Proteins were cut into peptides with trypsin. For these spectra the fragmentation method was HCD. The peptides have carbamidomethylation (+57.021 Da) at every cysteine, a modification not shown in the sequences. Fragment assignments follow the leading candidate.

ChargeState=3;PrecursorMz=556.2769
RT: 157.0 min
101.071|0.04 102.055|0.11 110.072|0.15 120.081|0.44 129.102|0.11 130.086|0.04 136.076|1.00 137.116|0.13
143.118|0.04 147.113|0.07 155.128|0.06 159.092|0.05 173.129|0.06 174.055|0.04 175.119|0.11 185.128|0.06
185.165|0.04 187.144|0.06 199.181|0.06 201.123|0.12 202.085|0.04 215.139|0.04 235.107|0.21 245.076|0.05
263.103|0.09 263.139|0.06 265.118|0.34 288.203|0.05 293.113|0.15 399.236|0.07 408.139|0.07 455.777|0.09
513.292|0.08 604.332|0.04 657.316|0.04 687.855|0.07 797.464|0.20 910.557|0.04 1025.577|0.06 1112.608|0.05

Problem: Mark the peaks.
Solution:
175.119 → y1 +R
288.203 → y2 +L
797.464 → y7
399.236 → y7^2
910.557 → y8 +L
455.777 → y8^2
1025.577 → y9 +N(+0.98)
513.292 → y9^2
1112.608 → y10 +S
687.855 → y12^2 +DF
293.113 → b2 +YE
408.139 → b3 +D
265.118 → a2
235.107 → int. FS
245.076 → int. ED
263.103 → int. DF
102.055 → imm. E
110.072 → imm. H
120.081 → imm. F
136.076 → imm. Y

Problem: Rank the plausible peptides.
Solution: YEDFSN(+0.98)LGTTHLLR
Probability correct: 0.99
Lower-ranked matches: nothing close

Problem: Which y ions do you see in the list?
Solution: y1, y2, y7, y8, y9, y10 and y12.

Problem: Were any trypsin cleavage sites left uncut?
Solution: Zero.